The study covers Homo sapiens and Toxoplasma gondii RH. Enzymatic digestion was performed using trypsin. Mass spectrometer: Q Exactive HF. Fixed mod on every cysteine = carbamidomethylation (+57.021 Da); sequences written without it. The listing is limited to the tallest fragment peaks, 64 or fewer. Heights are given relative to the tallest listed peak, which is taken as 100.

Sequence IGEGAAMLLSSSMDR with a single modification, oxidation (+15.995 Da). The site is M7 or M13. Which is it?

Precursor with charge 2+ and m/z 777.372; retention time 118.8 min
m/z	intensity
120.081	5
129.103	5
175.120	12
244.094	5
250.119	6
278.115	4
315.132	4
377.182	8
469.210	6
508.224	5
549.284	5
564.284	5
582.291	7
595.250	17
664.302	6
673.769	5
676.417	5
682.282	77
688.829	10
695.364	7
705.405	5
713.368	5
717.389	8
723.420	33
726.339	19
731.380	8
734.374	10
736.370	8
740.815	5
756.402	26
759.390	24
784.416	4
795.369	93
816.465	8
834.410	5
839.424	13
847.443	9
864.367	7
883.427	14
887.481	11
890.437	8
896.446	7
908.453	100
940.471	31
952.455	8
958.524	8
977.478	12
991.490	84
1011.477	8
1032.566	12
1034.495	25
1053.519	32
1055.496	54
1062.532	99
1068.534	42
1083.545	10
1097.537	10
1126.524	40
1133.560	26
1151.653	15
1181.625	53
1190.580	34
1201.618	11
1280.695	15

The modification is located at M7, i.e. IGEGAAM[Oxidation]LLSSSMDR. M7 fits y6 at 682.282, y7 at 795.369 and y8 at 908.453; the alternative, M13, fails to.

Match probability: 0.99
Matched peaks:
y1: 175.12
y4: 508.22
y5: 595.25
y6: 682.28
y7: 795.37
y8: 908.45
y9: 1055.50
y10: 1126.52
b12: 1133.56
y8-H2O: 890.44
y9-CH4SO: 991.49
y10-CH4SO: 1062.53
y12-CH4SO: 1190.58
b7-CH4SO: 582.29
internal GEG: 244.09
internal GEGA: 315.13